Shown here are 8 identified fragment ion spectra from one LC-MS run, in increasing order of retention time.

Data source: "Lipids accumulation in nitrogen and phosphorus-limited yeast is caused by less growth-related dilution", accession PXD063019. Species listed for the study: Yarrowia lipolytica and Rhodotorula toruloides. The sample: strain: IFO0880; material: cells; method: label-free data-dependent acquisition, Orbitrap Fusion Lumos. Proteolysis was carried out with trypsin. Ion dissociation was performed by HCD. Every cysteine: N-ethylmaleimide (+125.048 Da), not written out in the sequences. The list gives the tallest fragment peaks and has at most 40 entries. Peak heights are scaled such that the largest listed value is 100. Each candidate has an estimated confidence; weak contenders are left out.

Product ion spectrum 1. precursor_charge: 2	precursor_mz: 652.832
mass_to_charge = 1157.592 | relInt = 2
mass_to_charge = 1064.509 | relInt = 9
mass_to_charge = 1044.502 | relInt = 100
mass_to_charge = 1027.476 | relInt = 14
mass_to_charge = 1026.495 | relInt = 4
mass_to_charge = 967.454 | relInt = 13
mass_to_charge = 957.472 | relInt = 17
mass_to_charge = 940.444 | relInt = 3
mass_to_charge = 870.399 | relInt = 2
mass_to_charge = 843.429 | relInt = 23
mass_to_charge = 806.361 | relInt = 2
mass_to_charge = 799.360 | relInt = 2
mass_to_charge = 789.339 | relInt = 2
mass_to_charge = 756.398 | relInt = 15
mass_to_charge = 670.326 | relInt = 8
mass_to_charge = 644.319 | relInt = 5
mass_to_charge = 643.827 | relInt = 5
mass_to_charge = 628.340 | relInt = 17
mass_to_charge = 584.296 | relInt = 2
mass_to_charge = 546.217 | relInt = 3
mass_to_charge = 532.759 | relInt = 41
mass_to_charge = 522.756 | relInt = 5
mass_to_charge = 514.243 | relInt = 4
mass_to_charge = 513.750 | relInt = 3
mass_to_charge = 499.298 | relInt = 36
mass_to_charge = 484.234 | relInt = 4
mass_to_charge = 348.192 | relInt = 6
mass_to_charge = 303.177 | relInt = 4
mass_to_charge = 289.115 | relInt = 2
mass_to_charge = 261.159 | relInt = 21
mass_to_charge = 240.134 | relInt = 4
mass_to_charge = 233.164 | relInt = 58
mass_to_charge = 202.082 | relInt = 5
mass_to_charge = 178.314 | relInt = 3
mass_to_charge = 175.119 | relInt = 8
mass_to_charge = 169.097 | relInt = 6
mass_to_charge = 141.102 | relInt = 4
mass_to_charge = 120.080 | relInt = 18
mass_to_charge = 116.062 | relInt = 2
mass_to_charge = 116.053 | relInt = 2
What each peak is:
175.119 → y1
303.177 → y2
499.298 → y4
628.340 → y5
756.398 → y6
843.429 → y7
957.472 → y8
1044.502 → y9
522.756 → y9 2+
1157.592 → y10
261.159 → b2
348.192 → b3
806.361 → b7
940.444 → y8-NH3
1026.495 → y9-H2O
1027.476 → y9-NH3
513.750 → y9-H2O 2+
514.243 → y9-NH3 2+
789.339 → b7-NH3
233.164 → a2
643.827 → p-H2O 2+
644.319 → p-NH3 2+
202.082 → int SN
289.115 → int SNS
120.080 → imm(F)
Match: FISNSQEPVQR
Conf.: 0.99
Alternatives: -
Molecular formula: C56H89N17O19
Matched intensity: 78%

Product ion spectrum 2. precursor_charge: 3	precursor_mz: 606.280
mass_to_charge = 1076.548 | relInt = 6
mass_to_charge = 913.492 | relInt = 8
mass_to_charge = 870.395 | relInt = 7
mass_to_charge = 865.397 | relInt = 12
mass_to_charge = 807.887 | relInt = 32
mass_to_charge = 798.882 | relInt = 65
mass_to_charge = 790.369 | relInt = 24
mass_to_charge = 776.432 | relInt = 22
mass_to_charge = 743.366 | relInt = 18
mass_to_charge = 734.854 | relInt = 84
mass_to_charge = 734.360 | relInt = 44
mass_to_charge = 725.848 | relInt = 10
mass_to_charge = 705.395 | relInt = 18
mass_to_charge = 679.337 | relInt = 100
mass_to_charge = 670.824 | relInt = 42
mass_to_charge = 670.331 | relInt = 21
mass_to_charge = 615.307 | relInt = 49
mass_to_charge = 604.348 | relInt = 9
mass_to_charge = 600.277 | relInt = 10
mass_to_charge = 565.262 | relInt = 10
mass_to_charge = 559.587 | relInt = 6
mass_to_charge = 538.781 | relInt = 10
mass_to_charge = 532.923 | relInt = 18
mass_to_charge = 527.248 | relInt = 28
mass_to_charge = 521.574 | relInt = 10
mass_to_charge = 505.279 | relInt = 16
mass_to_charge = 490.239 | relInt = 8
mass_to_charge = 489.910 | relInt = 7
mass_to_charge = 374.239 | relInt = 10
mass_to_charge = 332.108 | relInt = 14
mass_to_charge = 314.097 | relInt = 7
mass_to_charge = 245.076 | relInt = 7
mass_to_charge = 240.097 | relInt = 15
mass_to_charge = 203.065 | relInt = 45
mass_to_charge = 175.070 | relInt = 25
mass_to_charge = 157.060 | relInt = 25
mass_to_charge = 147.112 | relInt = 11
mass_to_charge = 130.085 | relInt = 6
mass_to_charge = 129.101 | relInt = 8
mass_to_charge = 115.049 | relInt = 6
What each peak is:
147.112 → y1
374.239 → y4
505.279 → y5
604.348 → y6
705.395 → y7
776.432 → y8
913.492 → y9
1076.548 → y10
538.781 → y10 2+
615.307 → y11 2+
679.337 → y12 2+
743.366 → y13 2+
807.887 → y14 2+
865.397 → y15 2+
203.065 → b2
332.108 → b3
129.101 → y1-H2O
130.085 → y1-NH3
670.331 → y12-H2O 2+
670.824 → y12-NH3 2+
734.360 → y13-H2O 2+
734.854 → y13-NH3 2+
798.882 → y14-H2O 2+
314.097 → b3-H2O
175.070 → a2
600.277 → p-H2O 3+
115.049 → int GG
245.076 → int DE
Match: SDEQQH[Oxidation]YHATVMGGLK
Conf.: 0.99
Alternatives: -
Molecular formula: C76H117N23O27S
Matched intensity: 81%

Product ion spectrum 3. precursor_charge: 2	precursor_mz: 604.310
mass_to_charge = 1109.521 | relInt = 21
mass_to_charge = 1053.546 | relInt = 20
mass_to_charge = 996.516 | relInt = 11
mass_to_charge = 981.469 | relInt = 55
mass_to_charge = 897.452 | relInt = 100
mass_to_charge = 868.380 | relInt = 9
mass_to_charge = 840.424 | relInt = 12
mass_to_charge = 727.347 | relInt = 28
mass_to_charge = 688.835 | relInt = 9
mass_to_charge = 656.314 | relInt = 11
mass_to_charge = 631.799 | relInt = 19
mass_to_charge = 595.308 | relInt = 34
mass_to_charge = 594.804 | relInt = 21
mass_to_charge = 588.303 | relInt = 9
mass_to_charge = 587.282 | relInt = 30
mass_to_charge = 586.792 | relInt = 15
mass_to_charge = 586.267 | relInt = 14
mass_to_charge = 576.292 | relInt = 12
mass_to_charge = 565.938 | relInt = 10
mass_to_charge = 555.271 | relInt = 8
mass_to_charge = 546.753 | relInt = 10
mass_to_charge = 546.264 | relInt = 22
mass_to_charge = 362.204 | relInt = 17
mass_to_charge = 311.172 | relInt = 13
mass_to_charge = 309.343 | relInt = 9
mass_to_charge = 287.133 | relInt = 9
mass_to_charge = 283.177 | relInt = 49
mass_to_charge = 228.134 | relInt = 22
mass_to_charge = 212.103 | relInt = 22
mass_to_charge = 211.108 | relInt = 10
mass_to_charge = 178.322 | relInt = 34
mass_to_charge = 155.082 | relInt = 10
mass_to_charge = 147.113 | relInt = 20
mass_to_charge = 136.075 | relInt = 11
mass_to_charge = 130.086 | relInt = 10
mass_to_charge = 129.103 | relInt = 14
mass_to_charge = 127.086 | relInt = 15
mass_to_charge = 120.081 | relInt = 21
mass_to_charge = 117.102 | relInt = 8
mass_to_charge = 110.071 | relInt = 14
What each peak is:
147.113 → y1
362.204 → y3
656.314 → y5
727.347 → y6
840.424 → y7
897.452 → y8
996.516 → y9
1053.546 → y10
155.082 → b2
212.103 → b3
311.172 → b4
129.103 → y1-H2O
130.086 → y1-NH3
127.086 → a2
283.177 → a4
595.308 → p-H2O 2+
136.075 → imm(Y)
Match: GPGVGLAMYNTK
Conf.: 0.99
Alternatives: -
Molecular formula: C53H86N14O16S
Matched intensity: 50%

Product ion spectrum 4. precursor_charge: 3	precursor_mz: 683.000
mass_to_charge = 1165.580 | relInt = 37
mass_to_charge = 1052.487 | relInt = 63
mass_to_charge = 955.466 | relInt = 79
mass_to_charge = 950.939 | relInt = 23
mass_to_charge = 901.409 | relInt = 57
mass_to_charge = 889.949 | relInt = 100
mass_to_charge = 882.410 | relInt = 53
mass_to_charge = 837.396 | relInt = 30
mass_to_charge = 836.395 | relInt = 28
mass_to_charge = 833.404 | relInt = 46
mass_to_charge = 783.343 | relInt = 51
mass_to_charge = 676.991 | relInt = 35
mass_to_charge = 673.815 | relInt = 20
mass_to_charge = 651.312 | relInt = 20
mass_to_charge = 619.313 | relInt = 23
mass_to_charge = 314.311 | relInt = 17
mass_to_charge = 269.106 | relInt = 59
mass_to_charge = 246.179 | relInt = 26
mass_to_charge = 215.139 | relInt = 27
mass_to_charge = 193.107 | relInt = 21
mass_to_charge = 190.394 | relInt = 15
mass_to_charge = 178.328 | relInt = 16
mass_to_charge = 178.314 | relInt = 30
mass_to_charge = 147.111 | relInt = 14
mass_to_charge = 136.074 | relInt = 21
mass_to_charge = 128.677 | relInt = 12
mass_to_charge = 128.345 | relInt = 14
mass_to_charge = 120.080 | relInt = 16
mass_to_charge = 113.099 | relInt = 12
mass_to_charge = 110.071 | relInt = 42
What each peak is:
147.111 → y1
246.179 → y2
1052.487 → y9
1165.580 → y10
833.404 → y16 2+
889.949 → y17 2+
955.466 → y18 2+
269.106 → b2
783.343 → b8
882.410 → b9
901.409 → b17 2+
950.939 → b18 2+
676.991 → p-H2O 3+
110.071 → imm(H)
136.074 → imm(Y)
Match: HMIDTGAGVIDADYRGEVK
Conf.: 0.90
Alternatives: -
Molecular formula: C87H139N25O30S
Matched intensity: 70%

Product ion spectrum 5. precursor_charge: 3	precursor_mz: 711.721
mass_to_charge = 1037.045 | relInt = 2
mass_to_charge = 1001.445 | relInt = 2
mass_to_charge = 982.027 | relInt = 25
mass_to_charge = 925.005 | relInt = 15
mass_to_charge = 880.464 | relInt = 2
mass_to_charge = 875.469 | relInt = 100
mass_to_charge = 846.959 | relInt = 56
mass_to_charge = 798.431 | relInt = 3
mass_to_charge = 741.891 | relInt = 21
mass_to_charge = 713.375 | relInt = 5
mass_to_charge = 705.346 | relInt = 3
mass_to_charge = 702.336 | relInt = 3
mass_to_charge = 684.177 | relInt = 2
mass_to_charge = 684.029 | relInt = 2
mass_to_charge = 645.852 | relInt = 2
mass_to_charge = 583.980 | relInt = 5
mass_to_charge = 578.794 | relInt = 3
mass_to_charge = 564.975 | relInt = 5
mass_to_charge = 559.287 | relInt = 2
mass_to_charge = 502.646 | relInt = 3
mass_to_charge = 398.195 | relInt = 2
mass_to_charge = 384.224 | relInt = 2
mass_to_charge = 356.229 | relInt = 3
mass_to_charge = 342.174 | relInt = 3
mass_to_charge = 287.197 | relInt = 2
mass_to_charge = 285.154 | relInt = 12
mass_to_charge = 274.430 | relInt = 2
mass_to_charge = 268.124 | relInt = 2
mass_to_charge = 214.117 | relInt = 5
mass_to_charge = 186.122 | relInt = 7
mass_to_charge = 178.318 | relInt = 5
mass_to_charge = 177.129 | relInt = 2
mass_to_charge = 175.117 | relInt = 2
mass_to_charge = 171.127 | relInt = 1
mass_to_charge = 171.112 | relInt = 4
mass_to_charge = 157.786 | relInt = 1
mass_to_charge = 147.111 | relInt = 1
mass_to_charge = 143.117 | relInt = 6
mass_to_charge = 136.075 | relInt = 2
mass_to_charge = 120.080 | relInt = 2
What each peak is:
175.117 → y1
578.794 → y12 2+
713.375 → y15 2+
741.891 → y16 2+
798.431 → y17 2+
846.959 → y18 2+
875.469 → y19 2+
925.005 → y20 2+
982.027 → y21 2+
171.112 → b2
285.154 → b3
384.224 → b4
143.117 → a2
356.229 → a4
186.122 → int VN-CO
214.117 → int VN
Match: AVNVGPIGGVIGRPASNASSGPR
Conf.: 0.90
Alternatives: -
Molecular formula: C90H153N31O29
Matched intensity: 82%

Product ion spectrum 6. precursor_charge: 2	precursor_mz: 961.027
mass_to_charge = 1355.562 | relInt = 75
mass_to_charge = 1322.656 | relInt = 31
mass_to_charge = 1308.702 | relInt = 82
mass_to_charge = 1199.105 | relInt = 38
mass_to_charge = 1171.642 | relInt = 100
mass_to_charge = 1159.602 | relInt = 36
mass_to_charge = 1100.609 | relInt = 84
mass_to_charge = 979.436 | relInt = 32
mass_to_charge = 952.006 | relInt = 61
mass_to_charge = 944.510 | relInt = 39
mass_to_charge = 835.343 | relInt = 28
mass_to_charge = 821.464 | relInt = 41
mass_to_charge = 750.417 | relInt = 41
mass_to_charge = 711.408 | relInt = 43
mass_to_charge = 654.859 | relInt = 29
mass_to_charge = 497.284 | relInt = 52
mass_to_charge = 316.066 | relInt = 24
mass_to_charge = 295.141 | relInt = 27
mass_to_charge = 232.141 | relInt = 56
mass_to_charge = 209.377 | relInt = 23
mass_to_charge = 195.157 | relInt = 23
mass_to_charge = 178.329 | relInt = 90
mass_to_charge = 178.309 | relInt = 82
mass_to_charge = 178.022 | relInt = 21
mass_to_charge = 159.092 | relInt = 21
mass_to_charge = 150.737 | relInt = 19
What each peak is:
232.141 → y2
944.510 → y10
1100.609 → y12
1171.642 → y13
1308.702 → y14
654.859 → y14 2+
711.408 → y15 2+
750.417 → b7
821.464 → b8
Match: IATVDLHAGVATAGLLADGR
Conf.: 0.90
Alternatives: -
Molecular formula: C83H141N25O27
Matched intensity: 43%

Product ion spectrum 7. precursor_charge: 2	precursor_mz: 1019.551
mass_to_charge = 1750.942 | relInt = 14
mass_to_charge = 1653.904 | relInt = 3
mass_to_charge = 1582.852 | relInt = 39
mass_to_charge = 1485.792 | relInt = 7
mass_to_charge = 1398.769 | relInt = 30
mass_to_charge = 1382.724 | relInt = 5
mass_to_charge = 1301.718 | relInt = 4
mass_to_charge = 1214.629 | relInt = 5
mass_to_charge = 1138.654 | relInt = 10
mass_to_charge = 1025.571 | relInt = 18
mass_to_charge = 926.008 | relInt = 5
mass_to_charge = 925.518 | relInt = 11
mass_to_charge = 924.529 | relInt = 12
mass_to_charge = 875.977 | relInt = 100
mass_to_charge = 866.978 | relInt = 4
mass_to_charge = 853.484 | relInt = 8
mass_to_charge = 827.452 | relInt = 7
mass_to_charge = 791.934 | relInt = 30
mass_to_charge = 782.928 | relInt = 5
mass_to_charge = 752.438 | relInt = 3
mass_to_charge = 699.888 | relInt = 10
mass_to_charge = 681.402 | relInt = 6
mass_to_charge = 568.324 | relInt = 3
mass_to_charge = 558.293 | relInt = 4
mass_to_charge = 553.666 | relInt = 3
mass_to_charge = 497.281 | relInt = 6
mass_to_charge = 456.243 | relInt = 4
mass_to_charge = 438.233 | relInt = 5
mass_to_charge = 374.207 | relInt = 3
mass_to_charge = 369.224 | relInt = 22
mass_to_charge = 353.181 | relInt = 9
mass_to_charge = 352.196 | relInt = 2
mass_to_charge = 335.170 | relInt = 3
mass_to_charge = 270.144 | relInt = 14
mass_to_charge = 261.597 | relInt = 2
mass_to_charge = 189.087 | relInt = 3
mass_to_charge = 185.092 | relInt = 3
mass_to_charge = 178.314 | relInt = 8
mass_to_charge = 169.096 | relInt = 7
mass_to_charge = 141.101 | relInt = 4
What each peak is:
369.224 → y3
497.281 → y4
568.324 → y5
681.402 → y6
752.438 → y7
853.484 → y8
924.529 → y9
1025.571 → y10
1138.654 → y11
1301.718 → y12
1398.769 → y13
699.888 → y13 2+
1485.792 → y14
1582.852 → y15
791.934 → y15 2+
1653.904 → y16
827.452 → y16 2+
1750.942 → y17
875.977 → y17 2+
925.518 → y18 2+
189.087 → b2
456.243 → b5
352.196 → y3-NH3
782.928 → y15-H2O 2+
866.978 → y17-H2O 2+
270.144 → b3-H2O
438.233 → b5-H2O
141.101 → int PA-CO
169.096 → int PA
185.092 → int PS
353.181 → int PAPS
374.207 → int PYL
558.293 → int PSPYL
Match: TSVPAPSPYLTATALAQPPR
Conf.: 0.99
Alternatives: -
Molecular formula: C92H148N24O28
Matched intensity: 93%

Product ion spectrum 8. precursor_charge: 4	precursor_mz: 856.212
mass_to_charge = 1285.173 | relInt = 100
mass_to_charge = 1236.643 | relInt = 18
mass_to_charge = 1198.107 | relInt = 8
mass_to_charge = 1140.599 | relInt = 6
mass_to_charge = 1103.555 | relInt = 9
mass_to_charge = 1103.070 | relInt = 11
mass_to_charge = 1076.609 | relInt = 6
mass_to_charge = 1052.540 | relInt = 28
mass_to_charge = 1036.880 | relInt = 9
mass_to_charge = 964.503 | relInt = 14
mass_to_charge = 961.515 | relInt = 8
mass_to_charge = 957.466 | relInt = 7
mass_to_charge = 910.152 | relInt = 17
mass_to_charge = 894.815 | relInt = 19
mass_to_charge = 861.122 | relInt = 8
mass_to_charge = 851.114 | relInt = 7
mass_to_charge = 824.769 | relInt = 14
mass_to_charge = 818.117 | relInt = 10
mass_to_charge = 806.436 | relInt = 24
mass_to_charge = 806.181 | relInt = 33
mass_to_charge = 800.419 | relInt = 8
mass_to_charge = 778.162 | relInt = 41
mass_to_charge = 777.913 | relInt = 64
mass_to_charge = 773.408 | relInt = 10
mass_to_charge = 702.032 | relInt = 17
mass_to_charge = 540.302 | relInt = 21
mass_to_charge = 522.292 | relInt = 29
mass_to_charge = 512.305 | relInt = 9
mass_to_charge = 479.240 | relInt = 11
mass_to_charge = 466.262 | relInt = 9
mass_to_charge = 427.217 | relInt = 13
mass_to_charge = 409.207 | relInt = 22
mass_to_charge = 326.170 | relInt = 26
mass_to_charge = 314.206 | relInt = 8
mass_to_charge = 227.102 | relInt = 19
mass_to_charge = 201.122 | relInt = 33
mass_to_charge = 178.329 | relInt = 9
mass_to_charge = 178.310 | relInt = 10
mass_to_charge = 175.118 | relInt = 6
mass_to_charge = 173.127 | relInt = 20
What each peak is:
175.118 → y1
957.466 → y8
479.240 → y8 2+
800.419 → y14 2+
1052.540 → y19 2+
702.032 → y19 3+
1103.070 → y20 2+
1236.643 → y23 2+
824.769 → y23 3+
1285.173 → y24 2+
894.815 → y25 3+
961.515 → y27 3+
1036.880 → y29 3+
777.913 → y29 4+
806.181 → y30 4+
201.122 → b2
314.206 → b3
540.302 → b5
522.292 → b5-H2O
173.127 → a2
512.305 → a5
227.102 → int PE
326.170 → int PEV
427.217 → int PEVT
466.262 → int PPAVT
778.162 → y29 4+ M+1
806.436 → y30 4+ M+1
Match: TVLPEVTIPPAVTPGHNVTTVIIDTSPRPEDR
Conf.: 0.90
Alternatives: -
Molecular formula: C151H249N41O49
Matched intensity: 82%